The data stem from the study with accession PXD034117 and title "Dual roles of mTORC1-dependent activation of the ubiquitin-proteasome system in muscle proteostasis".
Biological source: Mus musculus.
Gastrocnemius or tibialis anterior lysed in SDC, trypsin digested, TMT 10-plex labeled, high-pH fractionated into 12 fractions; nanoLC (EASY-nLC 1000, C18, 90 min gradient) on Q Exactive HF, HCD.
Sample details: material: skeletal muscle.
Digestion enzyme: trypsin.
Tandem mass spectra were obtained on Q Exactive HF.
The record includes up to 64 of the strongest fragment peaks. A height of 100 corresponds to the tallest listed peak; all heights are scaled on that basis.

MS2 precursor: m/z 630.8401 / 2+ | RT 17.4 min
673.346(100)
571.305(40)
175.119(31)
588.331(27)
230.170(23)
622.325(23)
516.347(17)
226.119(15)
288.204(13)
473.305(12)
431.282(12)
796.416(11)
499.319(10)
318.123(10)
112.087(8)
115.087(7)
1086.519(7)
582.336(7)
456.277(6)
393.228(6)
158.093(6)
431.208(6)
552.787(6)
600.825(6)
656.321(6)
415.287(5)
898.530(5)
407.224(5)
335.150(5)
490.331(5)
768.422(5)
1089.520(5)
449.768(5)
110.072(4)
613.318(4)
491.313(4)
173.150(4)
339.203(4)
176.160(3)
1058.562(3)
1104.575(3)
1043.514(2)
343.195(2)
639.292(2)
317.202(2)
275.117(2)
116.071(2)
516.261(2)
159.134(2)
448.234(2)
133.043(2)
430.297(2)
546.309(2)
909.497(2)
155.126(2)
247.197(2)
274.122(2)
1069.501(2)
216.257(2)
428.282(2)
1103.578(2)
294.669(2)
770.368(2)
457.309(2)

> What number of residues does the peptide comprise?
A total of 8 residues.

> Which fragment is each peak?
673.346 → y5
571.305 → b3-NH3
175.119 → y1
588.331 → b3
230.170 → cleaved tag
622.325 → prec-NH3²⁺
226.119 → int PQ
473.305 → b2
796.416 → b5-NH3
318.123 → y2-NH3
112.087 → imm R-NH3
456.277 → b2-NH3
158.093 → y1-NH3
431.208 → y3-NH3
656.321 → y5-NH3
407.224 → b5²⁺
335.150 → y2
339.203 → int PQL
343.195 → b4²⁺
317.202 → b1
448.234 → y3
133.043 → imm C(cam)
909.497 → b6-NH3
274.122 → int LC(cam)
770.368 → y6-H2O

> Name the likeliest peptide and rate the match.
(tmt)-SRDPQLC(cam)R, 0.99

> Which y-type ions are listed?
y1, y2, y3 and y5.